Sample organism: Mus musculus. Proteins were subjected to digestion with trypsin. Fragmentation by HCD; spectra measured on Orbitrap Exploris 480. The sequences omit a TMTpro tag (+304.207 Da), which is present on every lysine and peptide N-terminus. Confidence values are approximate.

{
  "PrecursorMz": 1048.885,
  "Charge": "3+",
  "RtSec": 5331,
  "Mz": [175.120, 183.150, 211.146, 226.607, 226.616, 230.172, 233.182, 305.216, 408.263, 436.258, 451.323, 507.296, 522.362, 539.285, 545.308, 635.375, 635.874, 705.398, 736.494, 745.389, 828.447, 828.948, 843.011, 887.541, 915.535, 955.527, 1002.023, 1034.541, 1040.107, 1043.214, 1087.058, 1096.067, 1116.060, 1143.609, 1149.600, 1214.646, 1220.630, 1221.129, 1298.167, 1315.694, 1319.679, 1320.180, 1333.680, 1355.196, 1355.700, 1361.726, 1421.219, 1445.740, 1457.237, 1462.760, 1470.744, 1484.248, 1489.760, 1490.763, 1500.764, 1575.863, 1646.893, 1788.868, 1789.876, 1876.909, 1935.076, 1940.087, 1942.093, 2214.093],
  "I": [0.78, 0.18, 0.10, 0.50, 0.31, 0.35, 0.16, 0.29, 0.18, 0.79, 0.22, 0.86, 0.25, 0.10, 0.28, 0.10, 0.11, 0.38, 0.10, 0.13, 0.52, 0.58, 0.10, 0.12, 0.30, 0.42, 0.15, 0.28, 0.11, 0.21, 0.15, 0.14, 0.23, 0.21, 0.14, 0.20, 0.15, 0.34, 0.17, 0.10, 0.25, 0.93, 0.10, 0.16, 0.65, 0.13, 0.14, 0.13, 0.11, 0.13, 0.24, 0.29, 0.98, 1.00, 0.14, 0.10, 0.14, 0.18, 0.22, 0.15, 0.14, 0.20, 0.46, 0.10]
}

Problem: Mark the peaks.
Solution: 175.120 y1 +R, 545.308 y4 +QIE, 745.389 y6 +AE, 955.527 y8 +PI, 1143.609 y10 +ST, 1214.646 y11 +A, 1315.694 y12 +T, 1489.760 y14 +SS, 1788.868 y17 +PSD, 1220.630 y23^2+, 1319.679 y25^2+ +PT, 1355.196 y26^2+ +A, 436.258 b1 +M, 507.296 b2 +A, 705.398 b4 +PT, 915.535 b6 +PI, 635.375 b9^2+ +PTR, 828.447 b13^2+, 1087.058 b19-17^2+, 1355.700 b24-18^2+, 408.263 a1, 887.541 a6, 1043.214 precursor-17^3+, 183.150 internal PI-28, 211.146 internal PI, 539.285 internal PIAEQ, 305.216 whole tag, 635.874 b9^2+ isotope, 828.948 b13^2+ isotope, 1221.129 y23^2+ isotope, 1490.763 y14 isotope, 1789.876 y17 isotope

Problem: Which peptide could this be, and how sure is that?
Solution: {"MAPTPIPTRSPSDSSTASTPIAEQIER": 0.99}

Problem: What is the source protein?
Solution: Drebrin (Dbn1, Q9QXS6), residues 376 to 402.